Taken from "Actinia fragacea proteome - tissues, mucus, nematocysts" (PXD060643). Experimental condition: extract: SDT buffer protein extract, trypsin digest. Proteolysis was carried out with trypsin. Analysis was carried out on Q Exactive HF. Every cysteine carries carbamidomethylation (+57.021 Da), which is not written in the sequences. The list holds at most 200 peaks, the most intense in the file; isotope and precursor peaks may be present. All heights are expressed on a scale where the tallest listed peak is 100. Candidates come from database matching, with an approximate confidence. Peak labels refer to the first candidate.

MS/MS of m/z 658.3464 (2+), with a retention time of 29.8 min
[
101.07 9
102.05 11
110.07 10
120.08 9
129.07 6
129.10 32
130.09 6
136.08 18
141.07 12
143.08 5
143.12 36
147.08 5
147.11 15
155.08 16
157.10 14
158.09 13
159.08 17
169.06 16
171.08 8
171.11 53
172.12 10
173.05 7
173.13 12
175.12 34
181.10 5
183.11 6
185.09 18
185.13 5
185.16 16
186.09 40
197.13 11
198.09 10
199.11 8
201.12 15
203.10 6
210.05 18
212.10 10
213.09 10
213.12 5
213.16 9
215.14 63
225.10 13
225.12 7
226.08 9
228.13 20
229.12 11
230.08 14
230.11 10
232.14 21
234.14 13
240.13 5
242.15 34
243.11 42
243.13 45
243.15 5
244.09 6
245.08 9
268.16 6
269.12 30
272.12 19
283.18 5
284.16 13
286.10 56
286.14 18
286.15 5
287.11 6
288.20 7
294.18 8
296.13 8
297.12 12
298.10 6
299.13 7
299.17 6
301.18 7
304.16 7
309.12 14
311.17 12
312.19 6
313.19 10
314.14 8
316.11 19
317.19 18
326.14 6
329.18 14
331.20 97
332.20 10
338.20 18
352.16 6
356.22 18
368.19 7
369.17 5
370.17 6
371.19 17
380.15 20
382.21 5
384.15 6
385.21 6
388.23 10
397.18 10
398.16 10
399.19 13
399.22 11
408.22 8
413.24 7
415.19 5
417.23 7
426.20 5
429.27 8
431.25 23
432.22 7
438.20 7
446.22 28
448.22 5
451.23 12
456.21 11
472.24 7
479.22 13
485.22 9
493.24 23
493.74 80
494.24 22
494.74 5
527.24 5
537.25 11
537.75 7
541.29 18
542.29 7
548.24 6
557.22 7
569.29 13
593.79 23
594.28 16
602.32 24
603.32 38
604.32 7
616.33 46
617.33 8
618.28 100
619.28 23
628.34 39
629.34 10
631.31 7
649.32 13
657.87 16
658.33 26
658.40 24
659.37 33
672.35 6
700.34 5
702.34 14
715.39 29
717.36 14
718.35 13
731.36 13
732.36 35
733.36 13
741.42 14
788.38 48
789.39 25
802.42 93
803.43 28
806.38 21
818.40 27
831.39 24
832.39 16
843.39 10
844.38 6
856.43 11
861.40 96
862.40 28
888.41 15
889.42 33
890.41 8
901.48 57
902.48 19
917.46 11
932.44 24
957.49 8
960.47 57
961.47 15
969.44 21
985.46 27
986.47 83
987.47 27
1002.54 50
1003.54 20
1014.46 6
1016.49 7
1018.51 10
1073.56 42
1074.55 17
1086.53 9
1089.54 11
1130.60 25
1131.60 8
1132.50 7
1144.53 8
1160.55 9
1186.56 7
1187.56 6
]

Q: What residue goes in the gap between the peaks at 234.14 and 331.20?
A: A residue mass of 97.05, that of proline (P), matches the observed gap of 97.06.

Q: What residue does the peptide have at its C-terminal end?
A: K (lysine).

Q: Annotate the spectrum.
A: 147.11 [y1+ +K], 234.14 [y2+ +S], 331.20 [y3+ +P], 446.22 [y4+ +D], 616.33 [y6+ +GI], 715.39 [y7+ +V], 802.42 [y8+ +S], 1002.54 [y10+ +TV], 1130.60 [y12+ +GA], 186.09 [b2+ +AN], 243.11 [b3+ +G], 314.14 [b4+ +A], 415.19 [b5+ +T], 129.10 [y1-H2O+], 130.09 [y1-NH3+], 313.19 [y3-H2O+], 541.29 [y5-H2O+], 169.06 [b2-NH3+], 225.10 [b3-H2O+], 226.08 [b3-NH3+], 296.13 [b4-H2O+], 297.12 [b4-NH3+], 397.18 [b5-H2O+], 398.16 [b5-NH3+], 158.09 [a2+], 212.10 [GAT-H2O internal], 230.11 [GAT internal], 329.18 [GATV internal], 385.21 [VGID internal], 332.20 [y3+ isotope], 542.29 [y5-H2O+ isotope], 617.33 [y6+ isotope], 803.43 [y8+ isotope], 1003.54 [y10+ isotope], 1131.60 [y12+ isotope]

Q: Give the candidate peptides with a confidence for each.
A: ANGATVSVGIDPSK
P(correct): 99%

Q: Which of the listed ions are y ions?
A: y1, y2, y3, y4, y6, y7, y8, y10 and y12.

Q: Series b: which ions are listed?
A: b2, b3, b4 and b5.

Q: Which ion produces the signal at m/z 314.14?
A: The peak at m/z 314.14 belongs to b4+, i.e. the first 4 residues (ANGA), charge 1+.